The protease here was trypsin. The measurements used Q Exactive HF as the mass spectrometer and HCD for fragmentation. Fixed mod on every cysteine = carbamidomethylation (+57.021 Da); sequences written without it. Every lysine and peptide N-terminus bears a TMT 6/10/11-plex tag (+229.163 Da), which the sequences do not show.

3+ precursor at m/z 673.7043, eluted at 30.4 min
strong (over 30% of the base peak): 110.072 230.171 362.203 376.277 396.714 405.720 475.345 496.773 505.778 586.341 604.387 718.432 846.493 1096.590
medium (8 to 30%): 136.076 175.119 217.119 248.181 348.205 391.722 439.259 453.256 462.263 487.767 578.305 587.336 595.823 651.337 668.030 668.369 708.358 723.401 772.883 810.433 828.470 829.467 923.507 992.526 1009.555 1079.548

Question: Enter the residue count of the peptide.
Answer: 14 residues long.

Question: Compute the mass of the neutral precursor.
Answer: The value is 2018.091 Da, the product of (m/z − 1.00728) and 3.

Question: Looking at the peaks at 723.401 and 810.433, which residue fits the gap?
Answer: Delta = 87.032; match: serine (S) (residue mass 87.032).

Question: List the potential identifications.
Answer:
  AGLDHSLSYQNEVK - 99%

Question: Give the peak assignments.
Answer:
- y(1)+, 376.277
- y(2)+, 475.345
- y(3)+, 604.387
- y(4)+, 718.432
- y(5)+, 846.493
- y(6)+, 1009.555
- y(7)+, 1096.590
- b(4)+, 586.341
- b(5)+, 723.401
- b(5)++, 362.203
- b(6)+, 810.433
- b(6)++, 405.720
- b(7)++, 462.263
- b(8)++, 505.778
- b(10)++, 651.337
- b(11)++, 708.358
- b(12)++, 772.883
- y(5)-NH3+, 829.467
- b(6)-H2O++, 396.714
- b(7)-H2O++, 453.256
- b(8)-H2O++, 496.773
- b(9)-H2O++, 578.305
- prec-NH3+++, 668.030
- immonium H, 110.072
- immonium Y, 136.076
- tag ion, 230.171
- prec-NH3+++ isotope, 668.369

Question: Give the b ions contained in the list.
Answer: b4, b5, b6, b7, b8, b10, b11 and b12.

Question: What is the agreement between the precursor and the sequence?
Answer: The computed m/z is 673.7019; the error is therefore +3.6 ppm.

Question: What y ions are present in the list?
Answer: y1, y2, y3, y4, y5, y6 and y7.

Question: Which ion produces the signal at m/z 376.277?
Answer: Identity of m/z 376.277: y(1)+ - the last residue (K), charge 1+.